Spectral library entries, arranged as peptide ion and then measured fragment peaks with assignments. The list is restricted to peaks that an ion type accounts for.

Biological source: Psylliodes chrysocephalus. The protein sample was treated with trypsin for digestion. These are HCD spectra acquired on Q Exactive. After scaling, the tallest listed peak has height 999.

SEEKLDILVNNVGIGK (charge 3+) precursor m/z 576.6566
129.102 587 (y1-H2O) / 147.113 298 (y1) / 186.124 190 (y2-H2O) / 189.087 312 (a2) / 204.134 408 (y2) / 374.240 597 (y4) / 473.309 220 (y5) / 684.367 193 (y7-NH3) / 701.395 993 (y7) / 702.333 441 (b6)
800.466 580 (y8) / 815.413 999 (b7) / 928.499 506 (b8)
Certainty: 99%

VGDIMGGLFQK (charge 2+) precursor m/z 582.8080
84.081 157 (immonium K-NH3) / 86.097 749 (immonium L/I) / 120.081 502 (immonium F) / 129.102 382 (a2) / 130.087 102 (y1-NH3) / 147.113 172 (y1) / 157.097 220 (b2) / 171.113 89 (GL internal) / 228.134 87 (GGL internal) / 258.144 177 (y2-NH3)
272.124 999 (b3) / 275.171 171 (y2) / 286.138 101 (GDI internal) / 357.214 372 (a4) / 385.205 90 (b4) / 422.240 191 (y3) / 592.343 82 (y5) / 649.368 603 (y6) / 780.406 661 (y7) / 893.490 127 (y8)
1065.545 233 (y10)
Certainty: 99%

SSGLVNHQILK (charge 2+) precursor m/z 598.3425
84.081 345 (immonium K-NH3) / 86.097 589 (immonium L/I) / 129.102 777 (y1-H2O) / 130.087 473 (y1-NH3) / 147.076 307 (a2) / 147.113 999 (y1) / 214.082 460 (b3-H2O) / 232.093 555 (b3) / 260.197 477 (y2) / 317.182 394 (a4)
345.174 446 (b4) / 511.311 573 (y9^2+) / 554.824 244 (y10^2+) / 589.824 264 (parent-NH3^2+) / 752.440 436 (y6) / 823.399 203 (b8) / 851.509 546 (y7) / 918.482 321 (b9-H2O) / 919.468 190 (b9-NH3) / 936.481 235 (b9)
1021.604 227 (y9)
Certainty: 99%